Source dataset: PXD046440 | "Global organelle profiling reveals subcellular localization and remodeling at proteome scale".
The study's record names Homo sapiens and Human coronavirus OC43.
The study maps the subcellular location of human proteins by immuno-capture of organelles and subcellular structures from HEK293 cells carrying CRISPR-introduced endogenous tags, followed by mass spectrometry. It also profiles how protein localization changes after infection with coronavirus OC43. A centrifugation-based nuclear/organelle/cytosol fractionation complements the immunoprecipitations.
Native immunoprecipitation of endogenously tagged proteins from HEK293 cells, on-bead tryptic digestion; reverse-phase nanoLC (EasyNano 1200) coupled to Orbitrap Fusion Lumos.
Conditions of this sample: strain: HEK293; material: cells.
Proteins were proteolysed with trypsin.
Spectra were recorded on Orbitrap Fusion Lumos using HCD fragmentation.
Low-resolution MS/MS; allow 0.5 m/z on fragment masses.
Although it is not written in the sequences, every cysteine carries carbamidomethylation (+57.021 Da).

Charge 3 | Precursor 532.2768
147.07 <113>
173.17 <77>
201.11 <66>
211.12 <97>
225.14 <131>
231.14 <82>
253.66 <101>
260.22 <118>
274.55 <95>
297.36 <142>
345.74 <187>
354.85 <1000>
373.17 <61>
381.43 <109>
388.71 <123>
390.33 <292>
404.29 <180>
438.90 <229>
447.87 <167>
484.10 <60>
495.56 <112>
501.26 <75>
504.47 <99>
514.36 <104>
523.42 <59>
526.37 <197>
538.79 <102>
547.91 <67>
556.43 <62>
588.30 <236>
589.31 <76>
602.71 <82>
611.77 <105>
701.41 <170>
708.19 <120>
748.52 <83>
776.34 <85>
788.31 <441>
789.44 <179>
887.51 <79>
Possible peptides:
* HSSHGSDVSLSQILK (almost certain)
Mods: none
Chemical formula: C67H111N21O24
Theoretical neutral mass: 1593.8111 Da
Bonds covered: 10 of 14
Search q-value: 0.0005
Protein's organism: Homo sapiens
Precursor neutral mass: 1593.809 Da
What each peak is: 354.85 (b7++), 788.31 (y7), 588.30 (y5), 526.37 (precursor-H2O+++), 345.74 (b7-H2O++), 404.29 (b8++), 789.44 (y7 iso1), 701.41 (y6), 447.87 (b9++), 297.36 (b6++), 225.14 (b2 or b4++), 708.19 (b7), 260.22 (y2), 147.07 (y1), 611.77 (b12++), 538.79 (b11-H2O++), 253.66 (b5++), 504.47 (b10++), 602.71 (b12-H2O++), 887.51 (y8), 589.31 (y5 iso1), 501.26 (y4), 547.91 (b11++), 373.17 (y3)